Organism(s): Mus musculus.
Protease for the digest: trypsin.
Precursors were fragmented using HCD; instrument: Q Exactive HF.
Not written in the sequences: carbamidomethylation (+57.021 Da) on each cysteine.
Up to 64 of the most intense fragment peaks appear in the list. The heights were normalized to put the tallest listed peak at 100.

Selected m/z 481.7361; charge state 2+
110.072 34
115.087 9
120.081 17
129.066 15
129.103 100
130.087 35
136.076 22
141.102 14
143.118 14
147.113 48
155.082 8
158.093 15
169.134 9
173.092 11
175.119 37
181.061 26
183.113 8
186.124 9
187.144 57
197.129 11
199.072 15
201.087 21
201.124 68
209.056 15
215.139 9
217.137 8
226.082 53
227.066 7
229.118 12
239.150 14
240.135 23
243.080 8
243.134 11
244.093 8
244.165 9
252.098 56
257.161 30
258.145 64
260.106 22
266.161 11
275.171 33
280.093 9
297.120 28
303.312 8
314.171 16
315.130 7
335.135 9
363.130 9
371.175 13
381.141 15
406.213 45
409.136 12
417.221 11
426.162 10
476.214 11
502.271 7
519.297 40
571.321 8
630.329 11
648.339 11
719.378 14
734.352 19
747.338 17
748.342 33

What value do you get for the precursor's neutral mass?
(m/z − 1.00728) × 2 = 961.458 Da.

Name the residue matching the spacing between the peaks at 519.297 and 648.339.
Subtraction gives 129.042, which matches the residue mass of glutamate (E) (129.043).

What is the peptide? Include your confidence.
  ENAELMQK (confident, 99%)

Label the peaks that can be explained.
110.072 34 unassigned
115.087 9 unassigned
120.081 17 unassigned
129.066 15 unassigned
129.103 100 y1-18
130.087 35 y1-17
136.076 22 unassigned
141.102 14 unassigned
143.118 14 unassigned
147.113 48 y1
155.082 8 unassigned
158.093 15 unassigned
169.134 9 unassigned
173.092 11 unassigned
175.119 37 unassigned
181.061 26 unassigned
183.113 8 unassigned
186.124 9 unassigned
187.144 57 unassigned
197.129 11 unassigned
199.072 15 unassigned
201.087 21 unassigned
201.124 68 unassigned
209.056 15 unassigned
215.139 9 unassigned
217.137 8 unassigned
226.082 53 b2-18
227.066 7 b2-17
229.118 12 unassigned
239.150 14 unassigned
240.135 23 unassigned
243.080 8 unassigned
243.134 11 unassigned
244.093 8 b2
244.165 9 unassigned
252.098 56 unassigned
257.161 30 y2-18
258.145 64 y2-17
260.106 22 unassigned
266.161 11 unassigned
275.171 33 y2
280.093 9 unassigned
297.120 28 b3-18
303.312 8 unassigned
314.171 16 internal AEL
315.130 7 b3
335.135 9 unassigned
363.130 9 unassigned
371.175 13 unassigned
381.141 15 unassigned
406.213 45 y3
409.136 12 unassigned
417.221 11 unassigned
426.162 10 b4-18
476.214 11 unassigned
502.271 7 y4-17
519.297 40 y4
571.321 8 unassigned
630.329 11 y5-18
648.339 11 y5
719.378 14 y6
734.352 19 unassigned
747.338 17 unassigned
748.342 33 unassigned

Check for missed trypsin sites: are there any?
None present.

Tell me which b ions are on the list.
b2 and b3.

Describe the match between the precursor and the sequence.
Computed m/z 481.7342, giving +3.9 ppm error.

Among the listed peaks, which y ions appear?
y1, y2, y3, y4, y5 and y6.